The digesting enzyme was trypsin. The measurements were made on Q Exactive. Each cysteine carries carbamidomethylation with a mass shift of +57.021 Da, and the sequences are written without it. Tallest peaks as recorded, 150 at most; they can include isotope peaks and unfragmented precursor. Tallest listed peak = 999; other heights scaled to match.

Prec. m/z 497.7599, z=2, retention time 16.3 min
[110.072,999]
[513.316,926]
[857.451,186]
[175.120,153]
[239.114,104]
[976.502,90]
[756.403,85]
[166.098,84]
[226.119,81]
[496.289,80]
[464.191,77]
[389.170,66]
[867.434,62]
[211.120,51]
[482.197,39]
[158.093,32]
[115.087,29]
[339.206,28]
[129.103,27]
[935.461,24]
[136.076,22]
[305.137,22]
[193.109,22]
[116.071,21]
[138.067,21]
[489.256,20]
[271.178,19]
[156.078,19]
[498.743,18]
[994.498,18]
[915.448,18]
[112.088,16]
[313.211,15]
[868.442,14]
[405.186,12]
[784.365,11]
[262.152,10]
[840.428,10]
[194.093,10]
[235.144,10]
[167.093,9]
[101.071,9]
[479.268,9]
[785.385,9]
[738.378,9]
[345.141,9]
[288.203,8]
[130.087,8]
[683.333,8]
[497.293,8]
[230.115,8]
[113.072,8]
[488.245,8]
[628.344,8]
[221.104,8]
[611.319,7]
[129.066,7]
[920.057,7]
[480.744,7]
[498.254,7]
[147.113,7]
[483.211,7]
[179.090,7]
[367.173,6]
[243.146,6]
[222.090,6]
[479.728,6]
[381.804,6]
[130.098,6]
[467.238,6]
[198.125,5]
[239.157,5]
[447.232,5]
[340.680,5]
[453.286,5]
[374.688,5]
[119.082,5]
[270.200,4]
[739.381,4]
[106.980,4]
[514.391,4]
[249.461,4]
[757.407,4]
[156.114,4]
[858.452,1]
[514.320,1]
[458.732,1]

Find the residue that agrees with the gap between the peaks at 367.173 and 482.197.
The spacing comes out at 115.024. That corresponds to aspartate (D), residue mass 115.027.

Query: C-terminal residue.
Arginine (R)

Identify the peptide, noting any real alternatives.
{"HTQDPQLR": 0.99}

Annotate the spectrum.
imm. Q 101.071, imm. H 110.072, imm. R-NH3 112.088, y1-NH3 158.093, y1 175.120, PQ-CO internal 198.125, a2 211.120, b2-H2O 221.104, PQ internal 226.119, TQ internal 230.115, b2 239.114, y2-NH3 271.178, y2 288.203, PQL internal 339.206, TQD internal 345.141, b3 367.173, b4-H2O 464.191, b4 482.197, y4 513.316, y4 13C 514.320, y5-NH3 611.319, y5 628.344, y6 756.403, y6 13C 757.407, y7-NH3 840.428, y7 857.451, y7 13C 858.452